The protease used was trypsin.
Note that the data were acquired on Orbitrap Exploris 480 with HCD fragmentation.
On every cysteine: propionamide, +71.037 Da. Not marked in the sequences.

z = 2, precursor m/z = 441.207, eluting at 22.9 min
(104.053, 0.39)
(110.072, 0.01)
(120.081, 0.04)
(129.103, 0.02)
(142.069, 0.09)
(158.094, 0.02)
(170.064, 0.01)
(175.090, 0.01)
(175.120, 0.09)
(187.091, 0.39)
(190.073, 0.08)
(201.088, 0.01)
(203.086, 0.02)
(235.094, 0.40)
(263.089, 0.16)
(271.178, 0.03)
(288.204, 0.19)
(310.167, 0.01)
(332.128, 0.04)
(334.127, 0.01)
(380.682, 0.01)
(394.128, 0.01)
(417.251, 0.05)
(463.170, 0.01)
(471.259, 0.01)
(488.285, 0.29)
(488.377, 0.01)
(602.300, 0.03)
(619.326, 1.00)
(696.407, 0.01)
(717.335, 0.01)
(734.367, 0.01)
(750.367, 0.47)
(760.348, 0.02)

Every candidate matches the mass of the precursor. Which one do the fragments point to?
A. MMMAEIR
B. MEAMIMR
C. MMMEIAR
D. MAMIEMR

Choose A, MMMAEIR. Matched b and y ions: 9 for A, 4 for B, 7 for C and 4 for D.

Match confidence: confident, 99%
Interpreted peaks:
y1 175.12
y2 288.20
y3 417.25
y4 488.29
y5 619.33
y5²⁺ 310.17
y6 750.37
b2 263.09
b3 394.13
y1-NH3 158.09
y2-NH3 271.18
y4-NH3 471.26
y5-NH3 602.30
a2 235.09
MA-CO internal 175.09
AE internal 201.09
MA internal 203.09
MAE internal 332.13
MMA internal 334.13
MMAE internal 463.17
imm(M) 104.05